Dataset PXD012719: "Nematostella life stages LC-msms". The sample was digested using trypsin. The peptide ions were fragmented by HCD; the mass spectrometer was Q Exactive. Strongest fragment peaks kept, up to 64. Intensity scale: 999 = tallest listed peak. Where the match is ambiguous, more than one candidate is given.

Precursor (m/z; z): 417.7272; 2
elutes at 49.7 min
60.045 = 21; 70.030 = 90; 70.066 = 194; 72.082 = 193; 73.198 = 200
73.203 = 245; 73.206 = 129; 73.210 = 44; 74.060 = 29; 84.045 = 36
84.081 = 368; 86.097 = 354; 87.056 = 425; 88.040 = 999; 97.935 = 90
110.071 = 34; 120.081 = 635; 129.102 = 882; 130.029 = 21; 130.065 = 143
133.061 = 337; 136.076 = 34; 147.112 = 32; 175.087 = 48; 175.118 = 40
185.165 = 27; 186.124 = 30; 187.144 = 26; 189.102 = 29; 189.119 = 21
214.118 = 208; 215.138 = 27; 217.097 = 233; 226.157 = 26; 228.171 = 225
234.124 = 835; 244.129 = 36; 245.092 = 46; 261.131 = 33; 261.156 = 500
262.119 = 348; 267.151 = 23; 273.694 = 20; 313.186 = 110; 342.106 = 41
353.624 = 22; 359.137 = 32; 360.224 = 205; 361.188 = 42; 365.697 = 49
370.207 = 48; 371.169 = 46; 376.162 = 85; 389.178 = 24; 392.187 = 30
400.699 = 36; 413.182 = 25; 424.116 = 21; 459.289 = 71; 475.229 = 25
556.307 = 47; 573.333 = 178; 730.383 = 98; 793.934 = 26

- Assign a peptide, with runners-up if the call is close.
  NFNVVKN (99%)

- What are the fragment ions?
  72.082: immonium V, 84.081: immonium K-NH3, 87.056: a1, 120.081: immonium F, 133.061: y1, 186.124: int NV-CO, 214.118: int NV, 228.171: int VK, 234.124: a2, 244.129: y2-NH3, 245.092: b2-NH3, 261.156: y2, 262.119: b2, 313.186: int NVV, 359.137: b3-NH3, 360.224: y3, 361.188: int FNV, 376.162: b3, 459.289: y4, 475.229: b4, 556.307: y5-NH3, 573.333: y5

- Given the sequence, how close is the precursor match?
  Theoretical m/z 417.7271; mass error +0.4 ppm.

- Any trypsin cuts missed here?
  Cleavage did not occur after K6; the total is 1.

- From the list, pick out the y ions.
  y1, y2, y3, y4 and y5.

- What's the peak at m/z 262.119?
  m/z 262.119 is b2: the first 2 residues (NF), charge 1+.